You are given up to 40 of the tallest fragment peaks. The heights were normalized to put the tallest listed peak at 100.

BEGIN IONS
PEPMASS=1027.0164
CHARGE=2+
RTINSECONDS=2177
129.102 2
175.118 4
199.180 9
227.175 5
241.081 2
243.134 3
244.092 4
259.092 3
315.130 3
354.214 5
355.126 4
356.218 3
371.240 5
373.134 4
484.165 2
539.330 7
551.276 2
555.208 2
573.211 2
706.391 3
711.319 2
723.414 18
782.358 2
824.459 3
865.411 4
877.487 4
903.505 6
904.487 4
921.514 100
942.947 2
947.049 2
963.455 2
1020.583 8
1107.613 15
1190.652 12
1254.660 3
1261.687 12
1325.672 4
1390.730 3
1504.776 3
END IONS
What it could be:
- LLEENEAM[Oxidation]SVPTPSPAPVR, 99%
Mods: oxidation on M8
Formula: C88H145N23O31S
Calculated monoisotopic mass: 2052.0198 Da
Error: -0.7 ppm
Intensity explained: 90%
Backbone bonds with an ion: 11 of 18
From protein: BAR/IMD domain-containing adapter protein 2-like 1 (Baiap2l1, Q9DBJ3)
Organism: Mus musculus
Neutral mass: 2052.018 Da
Residues whose order the peaks leave open: E4-A7, P13-S14, P15-A16, P17-V18
Fragment annotation:
ion	m/z
y1+	175.12
a2+	199.18
b2+	227.18
internal EE-H2O	241.08
internal LE	243.13
internal EN	244.09
internal EE	259.09
internal NEA	315.13
y3-NH3+	354.21
internal EEN-H2O	355.13
b3+	356.22
y3+	371.24
internal EEN	373.13
y5+	539.33
y7-NH3+	706.39
b6-NH3+	711.32
y7+	723.41
b7-NH3+	782.36
y8+	824.46
y9-H2O+	903.51
y9-NH3+	904.49
y9+	921.51
y10+	1020.58
y11+	1107.61
y12-CH4SO+	1190.65
y12+	1254.66
y13-CH4SO+	1261.69
y14-CH4SO+	1390.73
y15-CH4SO+	1504.78

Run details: Origin (species): Mus musculus. The sample: material: keratinocytes; genotype: Cre-inducible TurboID-MAP3K1 transgenic. Cleaved with trypsin. The instrument in this experiment was Orbitrap Eclipse; ions were fragmented by HCD.